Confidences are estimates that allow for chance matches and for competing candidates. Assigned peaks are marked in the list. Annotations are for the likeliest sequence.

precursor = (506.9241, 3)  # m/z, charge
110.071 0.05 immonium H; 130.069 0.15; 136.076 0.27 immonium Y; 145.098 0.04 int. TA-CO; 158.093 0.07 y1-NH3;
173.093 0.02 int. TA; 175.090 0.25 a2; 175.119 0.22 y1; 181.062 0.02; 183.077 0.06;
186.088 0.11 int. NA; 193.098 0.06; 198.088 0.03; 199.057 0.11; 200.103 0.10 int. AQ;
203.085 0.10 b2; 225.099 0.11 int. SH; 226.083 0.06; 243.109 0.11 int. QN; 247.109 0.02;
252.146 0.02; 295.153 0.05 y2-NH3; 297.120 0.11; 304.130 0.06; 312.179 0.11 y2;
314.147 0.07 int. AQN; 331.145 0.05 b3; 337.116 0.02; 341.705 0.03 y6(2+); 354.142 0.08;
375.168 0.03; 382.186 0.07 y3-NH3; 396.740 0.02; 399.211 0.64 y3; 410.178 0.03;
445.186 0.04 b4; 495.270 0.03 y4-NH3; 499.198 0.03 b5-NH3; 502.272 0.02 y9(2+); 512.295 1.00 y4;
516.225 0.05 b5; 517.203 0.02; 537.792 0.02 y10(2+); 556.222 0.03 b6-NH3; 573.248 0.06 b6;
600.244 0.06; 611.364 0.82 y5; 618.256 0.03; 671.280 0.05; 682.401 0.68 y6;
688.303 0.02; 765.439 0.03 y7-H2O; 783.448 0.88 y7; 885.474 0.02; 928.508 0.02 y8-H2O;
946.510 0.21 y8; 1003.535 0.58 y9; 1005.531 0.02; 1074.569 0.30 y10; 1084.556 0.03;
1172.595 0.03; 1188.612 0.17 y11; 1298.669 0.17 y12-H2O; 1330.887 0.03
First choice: MAQNAGYTAVISHR
Confidence in the match: firm, 99%
Formula: C64H103N21O20S; Precursor error: +6.3 ppm; Matched intensity: 86%; Bond coverage: 12 of 13; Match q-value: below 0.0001; Measured neutral mass: 1517.750 Da; Order not shown by the fragments: M1-A2

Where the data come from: Protease: trypsin. Data acquired on Q Exactive.